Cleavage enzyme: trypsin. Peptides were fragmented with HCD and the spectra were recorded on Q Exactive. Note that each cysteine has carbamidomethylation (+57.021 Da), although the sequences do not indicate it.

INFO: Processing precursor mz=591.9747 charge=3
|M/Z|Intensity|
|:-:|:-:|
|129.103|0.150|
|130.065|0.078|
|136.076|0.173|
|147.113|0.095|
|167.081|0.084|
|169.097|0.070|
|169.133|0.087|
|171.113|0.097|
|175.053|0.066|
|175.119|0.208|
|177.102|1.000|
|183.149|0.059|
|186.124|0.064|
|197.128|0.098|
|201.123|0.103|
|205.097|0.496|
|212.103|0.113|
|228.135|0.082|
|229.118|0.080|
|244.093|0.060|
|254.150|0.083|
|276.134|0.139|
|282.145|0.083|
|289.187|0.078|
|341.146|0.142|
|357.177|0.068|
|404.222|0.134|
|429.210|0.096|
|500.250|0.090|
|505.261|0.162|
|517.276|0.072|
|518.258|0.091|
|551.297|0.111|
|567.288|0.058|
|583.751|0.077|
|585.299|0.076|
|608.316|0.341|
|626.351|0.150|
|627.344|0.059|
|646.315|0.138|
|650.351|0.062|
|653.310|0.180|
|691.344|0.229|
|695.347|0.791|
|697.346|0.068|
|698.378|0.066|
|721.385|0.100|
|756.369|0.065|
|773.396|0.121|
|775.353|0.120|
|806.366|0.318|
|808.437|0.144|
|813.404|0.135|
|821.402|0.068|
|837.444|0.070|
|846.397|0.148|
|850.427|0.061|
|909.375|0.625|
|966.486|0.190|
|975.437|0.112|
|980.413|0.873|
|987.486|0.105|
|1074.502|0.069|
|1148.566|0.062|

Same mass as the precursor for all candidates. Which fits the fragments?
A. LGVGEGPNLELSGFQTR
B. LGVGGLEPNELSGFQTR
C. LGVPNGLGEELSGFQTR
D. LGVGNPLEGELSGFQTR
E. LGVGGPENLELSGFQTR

B fits best.

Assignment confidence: very strong, 99%
Interpreted peaks:
- y6, 695.347
- y5, 608.316
- y1, 175.119
- b10, 966.486
- b7, 626.351
- y7, 808.437
- EPN internal, 341.146
- y3, 404.222
- y4, 551.297
- b2, 171.113
- GGL internal, 228.135
- b9, 837.444
- NEL internal, 357.177
- y10, 1148.566
Apparently also in the isolation window: QAAQSVIVEAEQEVDR (3+, m/z 591.30): y4 518.258, b6 585.299, y5 646.315, b7 698.378, y6 775.353, y7 846.397, y8 975.437, y9 1074.502